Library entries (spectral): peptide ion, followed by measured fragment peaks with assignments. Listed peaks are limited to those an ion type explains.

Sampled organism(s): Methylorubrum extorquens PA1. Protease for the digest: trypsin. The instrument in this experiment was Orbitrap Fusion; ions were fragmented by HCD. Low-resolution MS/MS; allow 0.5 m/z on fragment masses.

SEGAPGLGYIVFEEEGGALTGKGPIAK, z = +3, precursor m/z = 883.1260
189.11 11 a2
217.17 14 b2
243.17 8 y5++
274.06 45 b3
317.08 13 a4
345.00 24 b4
414.13 7 a5
535.29 12 y12++ or y16+++
599.68 15 y13++
670.52 10 y7
729.00 10 y15++
768.62 100 y23+++
771.39 14 y8
792.27 8 y24+++
802.65 30 y16++
852.06 13 y17++
908.92 14 y18++
938.92 8 b19++
990.39 14 y19++
1018.93 15 y20++
1069.79 8 y12
1103.75 22 y22++
1152.40 94 y23++
1703.04 6 y17
Confidence in the match: very high

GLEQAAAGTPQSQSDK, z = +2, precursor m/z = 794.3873
129.09 23 y1-H2O
143.16 16 a2
147.27 13 y1
171.10 19 b2
300.26 12 b3
349.13 17 y3
428.28 15 b4
499.16 19 b5
552.35 11 b6-H2O
564.30 18 y5
570.41 15 b6
641.38 15 b7
709.31 12 y14++
789.40 100 y7
790.50 28 y7 iso1
890.38 17 y8
947.55 81 y9
948.57 25 y9 iso1
1000.49 10 y10-H2O
1018.54 55 y10
1019.58 12 y10 iso1
1089.71 45 y11
1160.63 19 y12
Confidence in the match: very high